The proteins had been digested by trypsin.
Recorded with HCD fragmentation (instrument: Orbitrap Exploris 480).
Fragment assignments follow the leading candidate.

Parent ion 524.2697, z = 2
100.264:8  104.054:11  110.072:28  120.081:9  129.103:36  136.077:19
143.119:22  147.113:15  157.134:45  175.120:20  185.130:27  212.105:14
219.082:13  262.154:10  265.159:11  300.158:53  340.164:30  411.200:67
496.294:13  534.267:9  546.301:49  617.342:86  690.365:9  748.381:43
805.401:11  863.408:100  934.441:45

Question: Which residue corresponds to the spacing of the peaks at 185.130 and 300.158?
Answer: The gap amounts to 115.028; the matching residue is aspartate (D) at residue mass 115.027.

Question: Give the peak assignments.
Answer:
mz,ion
175.120,y1
262.154,y2
546.301,y5
617.342,y6
748.381,y7
863.408,y8
934.441,y9
185.130,b2
300.158,b3
157.134,a2
104.054,immonium M

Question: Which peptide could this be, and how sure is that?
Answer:
- LADMAGNLSR (prob. 99%)

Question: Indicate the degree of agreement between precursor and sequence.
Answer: Computed m/z 524.2662, giving +6.6 ppm error.

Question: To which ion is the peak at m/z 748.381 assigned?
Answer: The m/z 748.381 peak is y7, meaning the last 7 residues (MAGNLSR), charge 1+.

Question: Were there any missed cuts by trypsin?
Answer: No.

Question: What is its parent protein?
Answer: SGNH hydrolase-type esterase domain-containing protein (C3Y92_18195, A0A4P6HP67, Solidesulfovibrio carbinolicus), residues 222 to 231.